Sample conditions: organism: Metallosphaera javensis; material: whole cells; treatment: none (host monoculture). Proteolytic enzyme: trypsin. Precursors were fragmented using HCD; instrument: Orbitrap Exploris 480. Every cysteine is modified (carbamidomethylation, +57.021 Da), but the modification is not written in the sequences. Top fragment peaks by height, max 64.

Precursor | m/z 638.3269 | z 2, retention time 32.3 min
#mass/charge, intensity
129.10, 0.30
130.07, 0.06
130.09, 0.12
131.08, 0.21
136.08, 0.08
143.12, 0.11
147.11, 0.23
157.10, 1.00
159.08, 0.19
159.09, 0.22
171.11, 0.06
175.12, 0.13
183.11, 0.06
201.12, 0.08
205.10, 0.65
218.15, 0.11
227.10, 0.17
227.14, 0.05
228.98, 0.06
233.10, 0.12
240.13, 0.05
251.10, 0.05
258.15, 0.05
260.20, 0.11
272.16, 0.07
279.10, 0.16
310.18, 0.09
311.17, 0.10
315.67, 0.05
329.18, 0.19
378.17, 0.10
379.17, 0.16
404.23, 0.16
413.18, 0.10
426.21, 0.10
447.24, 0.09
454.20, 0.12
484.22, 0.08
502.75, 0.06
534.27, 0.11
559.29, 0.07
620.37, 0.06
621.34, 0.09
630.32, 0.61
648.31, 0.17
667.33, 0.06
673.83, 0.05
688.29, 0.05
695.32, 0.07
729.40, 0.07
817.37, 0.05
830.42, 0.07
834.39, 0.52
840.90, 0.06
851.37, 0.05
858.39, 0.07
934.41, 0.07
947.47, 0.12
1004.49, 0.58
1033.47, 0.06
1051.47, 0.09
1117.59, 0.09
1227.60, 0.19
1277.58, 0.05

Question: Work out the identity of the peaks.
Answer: 129.10 (y1-H2O), 130.09 (y1-NH3), 131.08 (a2), 136.08 (Y immonium), 147.11 (y1), 159.08 (b2), 159.09 (W immonium), 272.16 (b3), 310.18 (y2), 311.17 (b4-H2O), 329.18 (b4), 447.24 (y3), 502.75 (y8++), 534.27 (y4), 559.29 (y9++), 648.31 (y5), 817.37 (y6-NH3), 834.39 (y6), 947.47 (y7), 1004.49 (y8), 1117.59 (y9)

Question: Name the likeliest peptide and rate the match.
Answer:
1) SAIGIWNSHYK (0.99)
Likely also present: TMSTQHPDNATVPEWAK/3 at m/z 638.30, with 218.15 (y2), 233.10 (b2), 404.23 (y3), 630.32 (y5), 729.40 (y6), 1227.60 (y11)